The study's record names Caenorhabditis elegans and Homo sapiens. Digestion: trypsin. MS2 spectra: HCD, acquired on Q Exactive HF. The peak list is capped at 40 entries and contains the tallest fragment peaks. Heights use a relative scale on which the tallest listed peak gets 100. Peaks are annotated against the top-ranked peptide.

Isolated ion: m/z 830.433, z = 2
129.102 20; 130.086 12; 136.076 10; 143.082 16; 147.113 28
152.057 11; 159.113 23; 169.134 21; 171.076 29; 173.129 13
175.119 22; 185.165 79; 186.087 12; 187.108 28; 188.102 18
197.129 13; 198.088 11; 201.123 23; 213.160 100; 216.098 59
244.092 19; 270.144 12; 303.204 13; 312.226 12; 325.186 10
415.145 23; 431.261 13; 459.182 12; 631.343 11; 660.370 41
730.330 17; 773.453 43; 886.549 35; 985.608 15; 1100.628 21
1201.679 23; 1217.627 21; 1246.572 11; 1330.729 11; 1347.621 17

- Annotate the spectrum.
  y1: 147.113
y3: 303.204
y4: 431.261
y6: 660.370
y7: 773.453
y8: 886.549
y9: 985.608
y10: 1100.628
y11: 1201.679
y12: 1330.729
b2: 216.098
b4: 459.182
y1-18: 129.102
y1-17: 130.086
b2-18: 198.088
a2: 188.102

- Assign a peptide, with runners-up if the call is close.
  * NTNETDVIITQQGVK (prob. 0.99)

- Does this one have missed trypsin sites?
  None present.

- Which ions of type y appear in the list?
  y1, y3, y4, y6, y7, y8, y9, y10, y11 and y12.